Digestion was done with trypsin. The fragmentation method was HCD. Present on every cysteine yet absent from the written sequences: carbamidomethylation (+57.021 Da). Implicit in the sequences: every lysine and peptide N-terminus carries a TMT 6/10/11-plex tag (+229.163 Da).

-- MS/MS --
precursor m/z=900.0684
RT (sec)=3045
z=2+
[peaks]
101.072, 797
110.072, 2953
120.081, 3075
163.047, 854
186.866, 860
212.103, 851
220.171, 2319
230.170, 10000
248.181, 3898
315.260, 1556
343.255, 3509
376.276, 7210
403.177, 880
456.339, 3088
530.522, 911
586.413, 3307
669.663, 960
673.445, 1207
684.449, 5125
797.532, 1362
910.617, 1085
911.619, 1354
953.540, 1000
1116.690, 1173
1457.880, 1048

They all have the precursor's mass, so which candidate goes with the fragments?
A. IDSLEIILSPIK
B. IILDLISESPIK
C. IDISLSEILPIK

Pick B, IILDLISESPIK. Number of matched b and y ions: 4 for A, 8 for B and 3 for C.

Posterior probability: 0.99
Fragment matches: tag ion = 230.170 | a1 = 315.260 | b1 = 343.255 | y1 = 376.276 | b2 = 456.339 | y3 = 586.413 | y4 = 673.445 | b4 = 684.449 | b5 = 797.532 | b6 = 910.617